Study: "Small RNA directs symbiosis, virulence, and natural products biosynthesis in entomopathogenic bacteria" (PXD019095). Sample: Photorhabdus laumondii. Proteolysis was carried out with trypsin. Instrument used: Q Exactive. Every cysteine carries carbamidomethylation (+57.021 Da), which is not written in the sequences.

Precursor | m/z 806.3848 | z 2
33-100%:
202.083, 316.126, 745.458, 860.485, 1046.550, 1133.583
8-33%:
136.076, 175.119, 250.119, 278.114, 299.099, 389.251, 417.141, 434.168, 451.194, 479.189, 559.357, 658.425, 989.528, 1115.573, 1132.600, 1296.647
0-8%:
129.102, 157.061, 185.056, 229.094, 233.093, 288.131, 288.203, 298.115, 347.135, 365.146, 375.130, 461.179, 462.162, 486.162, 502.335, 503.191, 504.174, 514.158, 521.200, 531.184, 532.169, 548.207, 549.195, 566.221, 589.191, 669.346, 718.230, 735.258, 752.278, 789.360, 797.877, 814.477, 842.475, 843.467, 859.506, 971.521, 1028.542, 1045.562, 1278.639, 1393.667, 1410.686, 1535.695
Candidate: SNNYSGEN(deam)SVGLTLR [99%]
PTMs: deamidation on N8 | Intensity explained: 88% | Backbone bonds with an ion: 13 of 14 | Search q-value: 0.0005 | Protein's organism: Photorhabdus laumondii | Residues whose order the peaks leave open: S1-N2
Identified fragments:
ion	m/z
Imm-Y	136.08
y1	175.12
b2-NH3	185.06
b2	202.08
NN internal	229.09
NY-CO internal	250.12
NY internal	278.11
a3	288.13
y2	288.20
b3-H2O	298.12
b3-NH3	299.10
b3	316.13
NYS-H2O internal	347.14
NYS internal	365.15
y3	389.25
a4	451.19
b4-H2O	461.18
b4-NH3	462.16
b4	479.19
y4	502.34
b5-H2O	548.21
b5-NH3	549.20
y5	559.36
b5	566.22
y6	658.43
b7-NH3	735.26
y7	745.46
prec-NH3 2+	797.88
y8-H2O	842.48
y8-H2O 13C	843.47
y8	860.49
y9-H2O	971.52
y9	989.53
y10-H2O	1028.54
y10	1046.55
y11-H2O	1115.57
y11	1133.58
y12-H2O	1278.64
y12	1296.65
y13-NH3	1393.67
y13	1410.69